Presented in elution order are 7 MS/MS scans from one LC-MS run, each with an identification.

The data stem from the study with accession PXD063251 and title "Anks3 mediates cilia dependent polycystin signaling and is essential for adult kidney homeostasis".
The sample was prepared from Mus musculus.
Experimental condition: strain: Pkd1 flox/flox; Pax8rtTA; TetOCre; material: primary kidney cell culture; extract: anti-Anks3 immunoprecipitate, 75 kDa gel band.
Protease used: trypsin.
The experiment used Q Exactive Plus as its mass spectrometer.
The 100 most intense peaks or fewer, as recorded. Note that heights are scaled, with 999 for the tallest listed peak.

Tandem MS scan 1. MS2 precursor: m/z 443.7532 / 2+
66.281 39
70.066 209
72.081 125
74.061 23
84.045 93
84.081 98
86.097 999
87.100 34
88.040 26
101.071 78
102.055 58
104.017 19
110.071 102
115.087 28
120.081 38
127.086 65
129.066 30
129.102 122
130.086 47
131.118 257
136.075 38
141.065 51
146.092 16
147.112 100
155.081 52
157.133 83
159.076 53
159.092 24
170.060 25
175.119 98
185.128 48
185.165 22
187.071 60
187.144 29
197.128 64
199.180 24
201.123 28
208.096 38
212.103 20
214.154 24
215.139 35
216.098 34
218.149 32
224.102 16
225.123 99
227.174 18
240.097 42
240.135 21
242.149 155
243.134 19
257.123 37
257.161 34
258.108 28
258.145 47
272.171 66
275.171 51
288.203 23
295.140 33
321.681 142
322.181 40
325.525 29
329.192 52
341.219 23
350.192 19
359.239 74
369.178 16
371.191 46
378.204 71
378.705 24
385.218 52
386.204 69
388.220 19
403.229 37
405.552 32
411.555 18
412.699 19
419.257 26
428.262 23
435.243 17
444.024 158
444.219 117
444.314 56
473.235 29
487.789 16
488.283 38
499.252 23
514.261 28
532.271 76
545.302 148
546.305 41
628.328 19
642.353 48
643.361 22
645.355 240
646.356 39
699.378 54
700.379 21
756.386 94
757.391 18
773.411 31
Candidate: LQLEQQK (confidence 0.99)
Peak identities:
m/z 84.045: imm. E-H2O
m/z 84.081: imm. K-NH3
m/z 86.097: imm. L/I
m/z 87.100: imm. L/I iso1
m/z 101.071: imm. Q
m/z 102.055: imm. E
m/z 129.102: y1-H2O
m/z 130.086: y1-NH3
m/z 147.112: y1
m/z 214.154: a2
m/z 225.123: b2-NH3
m/z 242.149: b2
m/z 257.161: y2-H2O
m/z 258.145: y2-NH3
m/z 275.171: y2
m/z 371.191: internal-QLE
m/z 378.204: y6-H2O++
m/z 378.705: y6-H2O++ iso1
m/z 385.218: y3-H2O
m/z 386.204: y3-NH3
m/z 403.229: y3
m/z 435.243: prec-NH3++
m/z 499.252: internal-QLEQ
m/z 514.261: y4-H2O
m/z 532.271: y4
m/z 628.328: y5-NH3
m/z 645.355: y5
m/z 646.356: y5 iso1
m/z 756.386: y6-NH3
m/z 757.391: y6-NH3 iso1
m/z 773.411: y6

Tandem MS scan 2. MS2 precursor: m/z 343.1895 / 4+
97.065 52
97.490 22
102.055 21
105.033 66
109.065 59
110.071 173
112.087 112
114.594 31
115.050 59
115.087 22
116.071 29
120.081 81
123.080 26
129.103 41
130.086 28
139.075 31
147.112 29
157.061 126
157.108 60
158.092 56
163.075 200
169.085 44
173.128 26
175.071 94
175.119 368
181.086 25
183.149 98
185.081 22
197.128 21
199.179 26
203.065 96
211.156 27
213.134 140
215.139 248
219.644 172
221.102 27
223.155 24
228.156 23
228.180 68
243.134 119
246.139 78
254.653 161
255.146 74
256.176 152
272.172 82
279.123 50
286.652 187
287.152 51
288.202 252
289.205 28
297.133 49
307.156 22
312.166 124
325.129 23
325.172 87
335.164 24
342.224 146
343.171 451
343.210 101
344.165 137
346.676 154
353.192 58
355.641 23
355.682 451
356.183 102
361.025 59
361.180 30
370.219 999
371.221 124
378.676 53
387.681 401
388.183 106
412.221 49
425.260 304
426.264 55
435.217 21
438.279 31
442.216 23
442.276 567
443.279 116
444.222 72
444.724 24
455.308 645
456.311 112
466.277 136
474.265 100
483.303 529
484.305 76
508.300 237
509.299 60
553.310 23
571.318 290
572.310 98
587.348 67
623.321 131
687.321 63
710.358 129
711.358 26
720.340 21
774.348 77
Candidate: RVNILSDM(+15.99)HLR (confidence 0.99)
Peak identities:
m/z 110.071: imm. H
m/z 112.087: imm. R-NH3
m/z 120.081: b2-NH3++
m/z 157.108: y1-H2O
m/z 158.092: y1-NH3
m/z 175.071: internal-SD-CO
m/z 175.119: y1
m/z 203.065: internal-SD
m/z 213.134: y3++
m/z 228.180: a2
m/z 254.653: y4-CH4SO++
m/z 256.176: b2
m/z 286.652: y4++
m/z 287.152: y4++ iso1
m/z 288.202: y2
m/z 289.205: y2 iso1
m/z 353.192: b3-NH3
m/z 355.682: y6-CH4SO++
m/z 356.183: y6-CH4SO++ iso1
m/z 370.219: b3
m/z 371.221: b3 iso1
m/z 378.676: y6-H2O++
m/z 387.681: y6++
m/z 388.183: y6++ iso1
m/z 412.221: y7-CH4SO++
m/z 425.260: y3
m/z 426.264: y3 iso1
m/z 435.217: y7-H2O++
m/z 444.222: y7++
m/z 444.724: y7++ iso1
m/z 455.308: a4
m/z 456.311: a4 iso1
m/z 466.277: b4-NH3
m/z 483.303: b4
m/z 484.305: b4 iso1
m/z 508.300: y4-CH4SO
m/z 509.299: y4-CH4SO iso1
m/z 623.321: y5-CH4SO
m/z 687.321: y5
m/z 710.358: y6-CH4SO
m/z 711.358: y6-CH4SO iso1
m/z 774.348: y6

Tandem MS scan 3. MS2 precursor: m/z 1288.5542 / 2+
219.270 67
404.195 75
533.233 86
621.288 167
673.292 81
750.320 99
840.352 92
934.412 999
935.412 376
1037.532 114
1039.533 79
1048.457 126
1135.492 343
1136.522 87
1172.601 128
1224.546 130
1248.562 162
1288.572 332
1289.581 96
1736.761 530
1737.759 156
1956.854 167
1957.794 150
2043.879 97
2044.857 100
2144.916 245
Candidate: GPNYTSGYGTNSELSNPSETESER (confidence 0.90)
Peak identities:
m/z 533.233: b5
m/z 621.288: y5
m/z 750.320: y6
m/z 840.352: b8
m/z 934.412: y8
m/z 935.412: y8 iso1
m/z 1048.457: y9
m/z 1135.492: y10
m/z 1248.562: y11
m/z 1736.761: y16
m/z 1737.759: y16 iso1
m/z 1956.854: y18
m/z 2043.879: y19
m/z 2144.916: y20

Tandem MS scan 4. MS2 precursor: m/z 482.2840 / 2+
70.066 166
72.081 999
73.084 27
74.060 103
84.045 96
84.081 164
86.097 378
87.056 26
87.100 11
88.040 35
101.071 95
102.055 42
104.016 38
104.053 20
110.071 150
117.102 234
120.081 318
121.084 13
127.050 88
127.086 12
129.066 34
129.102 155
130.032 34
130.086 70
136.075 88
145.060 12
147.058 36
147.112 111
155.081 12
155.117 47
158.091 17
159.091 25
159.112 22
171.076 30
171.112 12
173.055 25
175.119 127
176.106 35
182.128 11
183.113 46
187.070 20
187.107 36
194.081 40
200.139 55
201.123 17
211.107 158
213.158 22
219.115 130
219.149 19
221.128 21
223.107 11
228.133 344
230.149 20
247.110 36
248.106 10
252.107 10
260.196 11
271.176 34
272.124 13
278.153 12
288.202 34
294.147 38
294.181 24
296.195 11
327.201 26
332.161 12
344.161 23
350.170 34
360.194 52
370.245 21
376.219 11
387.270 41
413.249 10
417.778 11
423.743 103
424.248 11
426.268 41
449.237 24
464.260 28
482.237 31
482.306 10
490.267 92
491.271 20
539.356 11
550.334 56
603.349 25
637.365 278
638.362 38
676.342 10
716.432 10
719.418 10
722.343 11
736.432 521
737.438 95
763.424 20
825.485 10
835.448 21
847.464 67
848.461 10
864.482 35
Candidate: VQVSYVIR (confidence 0.99)
Peak identities:
m/z 72.081: imm. V
m/z 73.084: imm. V iso1
m/z 84.045: imm. Q-NH3
m/z 86.097: imm. L/I
m/z 87.100: imm. L/I iso1
m/z 101.071: imm. Q
m/z 136.075: imm. Y
m/z 158.091: y1-NH3
m/z 159.112: internal-VS-CO
m/z 175.119: y1
m/z 187.107: internal-VS
m/z 200.139: a2
m/z 211.107: b2-NH3
m/z 213.158: internal-VI
m/z 228.133: b2
m/z 271.176: y2-NH3
m/z 288.202: y2
m/z 327.201: b3
m/z 332.161: internal-VSY-H2O
m/z 350.170: internal-VSY
m/z 370.245: y3-NH3
m/z 376.219: internal-YVI
m/z 387.270: y3
m/z 423.743: y7-H2O++
m/z 424.248: y7-H2O++ iso1
m/z 449.237: internal-VSYV
m/z 550.334: y4
m/z 637.365: y5
m/z 638.362: y5 iso1
m/z 736.432: y6
m/z 737.438: y6 iso1
m/z 847.464: y7-NH3
m/z 848.461: y7-NH3 iso1

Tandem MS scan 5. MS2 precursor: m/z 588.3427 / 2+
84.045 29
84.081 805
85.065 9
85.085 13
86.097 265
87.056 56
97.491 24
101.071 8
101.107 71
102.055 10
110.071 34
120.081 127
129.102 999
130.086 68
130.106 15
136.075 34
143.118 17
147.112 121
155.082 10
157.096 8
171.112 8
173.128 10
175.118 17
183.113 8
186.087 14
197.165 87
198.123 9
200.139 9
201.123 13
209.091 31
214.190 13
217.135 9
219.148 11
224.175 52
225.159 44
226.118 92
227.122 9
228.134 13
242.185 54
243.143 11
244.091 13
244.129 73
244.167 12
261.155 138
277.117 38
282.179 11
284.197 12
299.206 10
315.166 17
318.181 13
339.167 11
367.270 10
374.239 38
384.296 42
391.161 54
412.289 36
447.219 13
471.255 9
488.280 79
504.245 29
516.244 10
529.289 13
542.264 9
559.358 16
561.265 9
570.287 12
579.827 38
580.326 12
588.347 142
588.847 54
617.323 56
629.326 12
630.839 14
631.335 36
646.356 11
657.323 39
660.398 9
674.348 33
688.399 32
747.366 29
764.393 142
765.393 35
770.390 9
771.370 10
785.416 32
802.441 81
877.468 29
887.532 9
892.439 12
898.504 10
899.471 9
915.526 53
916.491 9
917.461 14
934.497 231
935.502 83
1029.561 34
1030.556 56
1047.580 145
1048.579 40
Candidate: KLGIFENLNK (confidence 0.99)
Peak identities:
m/z 84.045: imm. E-H2O
m/z 84.081: imm. K-NH3
m/z 85.085: imm. K-NH3 iso1
m/z 86.097: imm. L/I
m/z 87.056: imm. N
m/z 101.107: a1
m/z 102.055: imm. E
m/z 120.081: imm. F
m/z 129.102: y1-H2O
m/z 130.086: y1-NH3
m/z 130.106: y1-H2O iso1
m/z 143.118: internal-LG-CO
m/z 147.112: y1
m/z 171.112: internal-LG
m/z 200.139: internal-NL-CO
m/z 214.190: a2
m/z 224.175: b2-H2O
m/z 225.159: b2-NH3
m/z 228.134: internal-NL
m/z 242.185: b2
m/z 243.143: y2-H2O
m/z 244.091: internal-EN
m/z 244.129: y2-NH3
m/z 261.155: y2
m/z 277.117: internal-FE
m/z 282.179: b3-NH3
m/z 284.197: internal-LGI
m/z 299.206: b3
m/z 318.181: internal-GIF
m/z 374.239: y3
m/z 384.296: a4
m/z 391.161: internal-FEN
m/z 412.289: b4
m/z 447.219: internal-GIFE
m/z 471.255: y4-NH3
m/z 488.280: y4
m/z 504.245: internal-IFEN
m/z 559.358: b5
m/z 579.827: prec-NH3++
m/z 580.326: prec-NH3++ iso1
m/z 617.323: y5
m/z 688.399: b6
m/z 747.366: y6-NH3
m/z 764.393: y6
m/z 765.393: y6 iso1
m/z 785.416: b7-NH3
m/z 802.441: b7
m/z 877.468: y7
m/z 887.532: a8
m/z 898.504: b8-NH3
m/z 915.526: b8
m/z 916.491: y8-H2O
m/z 917.461: y8-NH3
m/z 934.497: y8
m/z 935.502: y8 iso1
m/z 1029.561: b9
m/z 1030.556: y9-NH3
m/z 1047.580: y9
m/z 1048.579: y9 iso1

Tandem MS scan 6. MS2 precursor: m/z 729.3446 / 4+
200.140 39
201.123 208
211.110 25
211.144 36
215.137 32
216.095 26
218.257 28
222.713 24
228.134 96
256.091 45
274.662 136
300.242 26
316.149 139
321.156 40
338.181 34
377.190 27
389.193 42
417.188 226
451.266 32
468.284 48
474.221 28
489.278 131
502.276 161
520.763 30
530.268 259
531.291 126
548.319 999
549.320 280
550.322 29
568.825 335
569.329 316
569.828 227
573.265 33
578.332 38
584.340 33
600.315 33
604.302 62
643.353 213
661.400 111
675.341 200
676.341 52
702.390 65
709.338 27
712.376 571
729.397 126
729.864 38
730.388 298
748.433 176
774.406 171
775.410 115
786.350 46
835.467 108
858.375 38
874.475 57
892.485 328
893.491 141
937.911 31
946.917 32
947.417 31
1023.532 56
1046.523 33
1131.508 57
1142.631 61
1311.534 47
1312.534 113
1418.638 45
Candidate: SLDSAETYSQHAQSLDGTMGSSIPLYR (confidence 0.90)
Peak identities:
m/z 201.123: b2
m/z 211.144: internal-IP
m/z 216.095: internal-SQ
m/z 274.662: y4++
m/z 316.149: b3
m/z 321.156: y2-NH3
m/z 338.181: y2
m/z 451.266: y3
m/z 474.221: b5
m/z 531.291: y4-NH3
m/z 548.319: y4
m/z 549.320: y4 iso1
m/z 550.322: y4 iso2
m/z 661.400: y5
m/z 748.433: y6
m/z 835.467: y7
m/z 858.375: b16-H2O++
m/z 874.475: y8-H2O
m/z 892.485: y8
m/z 893.491: y8 iso1
m/z 937.911: b18-NH3++
m/z 1023.532: y9

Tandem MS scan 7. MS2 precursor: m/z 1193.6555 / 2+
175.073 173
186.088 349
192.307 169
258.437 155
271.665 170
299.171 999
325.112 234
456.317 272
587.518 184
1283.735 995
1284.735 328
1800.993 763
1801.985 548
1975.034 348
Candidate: GQLISSPTFTAPAALFGEAAPLVK (confidence 0.90)
Peak identities:
m/z 186.088: b2
m/z 299.171: b3
m/z 456.317: y4
m/z 1283.735: y13
m/z 1284.735: y13 iso1
m/z 1800.993: y18
m/z 1801.985: y18 iso1
m/z 1975.034: y20